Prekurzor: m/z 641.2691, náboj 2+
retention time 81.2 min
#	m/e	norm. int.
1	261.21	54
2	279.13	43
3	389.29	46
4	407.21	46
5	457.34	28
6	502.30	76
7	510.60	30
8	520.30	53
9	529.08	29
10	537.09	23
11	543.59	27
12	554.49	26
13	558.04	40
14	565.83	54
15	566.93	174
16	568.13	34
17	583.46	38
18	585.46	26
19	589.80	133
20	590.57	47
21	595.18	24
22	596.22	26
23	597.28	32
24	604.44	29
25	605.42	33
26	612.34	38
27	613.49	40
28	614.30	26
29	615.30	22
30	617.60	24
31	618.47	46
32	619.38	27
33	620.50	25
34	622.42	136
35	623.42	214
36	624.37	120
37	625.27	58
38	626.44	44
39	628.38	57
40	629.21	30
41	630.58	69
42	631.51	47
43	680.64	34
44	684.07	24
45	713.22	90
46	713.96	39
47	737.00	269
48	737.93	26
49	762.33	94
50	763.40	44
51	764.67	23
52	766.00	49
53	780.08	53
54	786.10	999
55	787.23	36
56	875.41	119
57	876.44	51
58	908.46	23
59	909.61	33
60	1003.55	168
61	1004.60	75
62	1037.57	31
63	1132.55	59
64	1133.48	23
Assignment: DEEKMELQEM, probability 50%; else DEEKMEIQEM, probability 50%
Measured neutral mass: 1280.524 Da
Peak annotations under the best match: 261.21 y_2-H2O | 279.13 y_2 | 389.29 y_3-H2O | 407.21 y_3 | 520.30 y_4 | 566.93 b_9++ | 762.33 b_6 | 875.41 b_7 | 876.44 b_7 M+1 | 908.46 y_7 | 1003.55 b_8 | 1004.60 b_8 M+1 | 1037.57 y_8 | 1132.55 b_9 | 1133.48 b_9 M+1

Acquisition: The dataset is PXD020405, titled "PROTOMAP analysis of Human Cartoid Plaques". Source species: Homo sapiens. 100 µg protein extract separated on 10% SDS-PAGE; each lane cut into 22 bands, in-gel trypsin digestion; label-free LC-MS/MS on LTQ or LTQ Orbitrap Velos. The protein sample was treated with trypsin for digestion. Fragmentation technique: CID. Fragment m/z values are accurate only to about 0.5.